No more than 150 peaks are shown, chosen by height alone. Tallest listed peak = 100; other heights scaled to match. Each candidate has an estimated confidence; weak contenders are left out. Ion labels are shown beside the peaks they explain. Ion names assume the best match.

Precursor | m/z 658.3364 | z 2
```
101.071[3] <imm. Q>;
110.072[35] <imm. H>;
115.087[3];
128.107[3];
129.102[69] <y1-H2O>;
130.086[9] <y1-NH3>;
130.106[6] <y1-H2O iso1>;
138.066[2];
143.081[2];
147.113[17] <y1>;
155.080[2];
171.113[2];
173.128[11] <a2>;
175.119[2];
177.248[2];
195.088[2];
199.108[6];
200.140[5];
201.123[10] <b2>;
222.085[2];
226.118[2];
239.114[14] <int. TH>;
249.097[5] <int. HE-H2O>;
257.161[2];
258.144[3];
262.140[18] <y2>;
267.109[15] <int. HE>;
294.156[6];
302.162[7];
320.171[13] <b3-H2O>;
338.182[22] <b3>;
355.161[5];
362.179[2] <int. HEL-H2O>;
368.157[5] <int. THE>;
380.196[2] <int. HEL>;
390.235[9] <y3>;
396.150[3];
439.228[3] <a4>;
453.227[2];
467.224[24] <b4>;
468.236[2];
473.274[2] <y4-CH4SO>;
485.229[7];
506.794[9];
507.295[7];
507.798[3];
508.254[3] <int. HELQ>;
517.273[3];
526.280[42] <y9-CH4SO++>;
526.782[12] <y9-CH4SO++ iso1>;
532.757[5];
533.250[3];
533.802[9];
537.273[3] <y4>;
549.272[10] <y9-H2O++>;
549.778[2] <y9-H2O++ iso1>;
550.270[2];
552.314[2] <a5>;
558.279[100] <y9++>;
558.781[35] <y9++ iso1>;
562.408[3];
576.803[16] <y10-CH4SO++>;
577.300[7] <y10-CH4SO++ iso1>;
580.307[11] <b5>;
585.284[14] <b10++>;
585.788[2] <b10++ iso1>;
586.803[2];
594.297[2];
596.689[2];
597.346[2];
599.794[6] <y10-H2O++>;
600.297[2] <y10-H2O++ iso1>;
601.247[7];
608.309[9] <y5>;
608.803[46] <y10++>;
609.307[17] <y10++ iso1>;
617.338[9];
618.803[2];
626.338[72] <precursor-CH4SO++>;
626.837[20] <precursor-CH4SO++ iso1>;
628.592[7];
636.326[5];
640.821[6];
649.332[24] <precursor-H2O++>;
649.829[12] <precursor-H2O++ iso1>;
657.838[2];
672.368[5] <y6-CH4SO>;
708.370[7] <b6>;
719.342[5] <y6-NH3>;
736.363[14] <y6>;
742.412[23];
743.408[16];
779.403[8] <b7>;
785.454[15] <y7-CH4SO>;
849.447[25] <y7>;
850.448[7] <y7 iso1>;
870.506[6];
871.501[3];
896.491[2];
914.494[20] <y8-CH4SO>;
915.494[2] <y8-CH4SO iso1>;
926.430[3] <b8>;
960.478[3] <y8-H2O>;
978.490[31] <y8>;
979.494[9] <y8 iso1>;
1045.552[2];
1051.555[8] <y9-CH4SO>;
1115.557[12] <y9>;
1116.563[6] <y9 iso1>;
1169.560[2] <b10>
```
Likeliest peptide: VTHELQAM(ox)KDK
ID confidence: 0.99
Theoretical neutral mass: 1314.6602 Da; Share of listed intensity explained: 81%; Bonds covered: 10 of 10; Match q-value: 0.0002; Species: Mus musculus

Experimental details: The origin of the sample is Mus musculus. Serum-free conditioned medium (24 h) concentrated with 3-kDa filter; 10 µg SDS-PAGE, <40 kDa region cut into ten bands, in-gel trypsin digestion; nanoLC-MS/MS on Q Exactive, data-dependent top-15. Sample details: strain: immortalized brown preadipocytes; material: conditioned medium of differentiated brown adipocytes; medium: serum-free medium, 24 h; extract: 3-kDa concentrated secreted proteins, in-gel tryptic digest. The peptides come from proteins digested with trypsin. Acquisition instrument: Q Exactive.